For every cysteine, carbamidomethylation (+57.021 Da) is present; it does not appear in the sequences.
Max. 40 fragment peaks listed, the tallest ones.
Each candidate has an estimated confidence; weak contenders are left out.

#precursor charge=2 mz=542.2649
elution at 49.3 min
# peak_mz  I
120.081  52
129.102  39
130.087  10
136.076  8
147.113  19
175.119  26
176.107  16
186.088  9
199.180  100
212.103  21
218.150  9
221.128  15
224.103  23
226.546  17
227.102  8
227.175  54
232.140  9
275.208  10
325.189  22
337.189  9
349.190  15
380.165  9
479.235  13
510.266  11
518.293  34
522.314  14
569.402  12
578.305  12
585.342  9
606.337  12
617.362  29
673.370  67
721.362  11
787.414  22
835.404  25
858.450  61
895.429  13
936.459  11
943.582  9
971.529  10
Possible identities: {"FTNDNFLGR": "95%"}
Formula: C48H70N14O15; Theoretical neutral mass: 1082.5145 Da; Backbone bonds with an ion: 6 of 8; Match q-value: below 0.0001; From protein: UDP-3-O-(3-hydroxymyristoyl) glucosamine N-acyltransferase (Ferpe_0151, H9U9W1); Position in protein: 163-171; Taxon: Fervidobacterium pennivorans; Measured neutral mass: 1082.515 Da; Cleavage: one end was not made by the enzyme; Residues whose order the peaks leave open: N5-L7
Fragment annotation:
  175.119 y1 +R
  232.140 y2 +G
  606.337 y5 +NFL
  721.362 y6 +D
  835.404 y7 +N
  936.459 y8 +T
  221.128 a2
  120.081 immonium F

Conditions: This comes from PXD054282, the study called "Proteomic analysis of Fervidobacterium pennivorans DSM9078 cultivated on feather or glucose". This sample is of Fervidobacterium pennivorans DSM 9078 origin. Sample conditions: strain: DSM 9078; genome: CP003260. Enzyme used for proteolysis: trypsin. Data were collected on Orbitrap Exploris 480.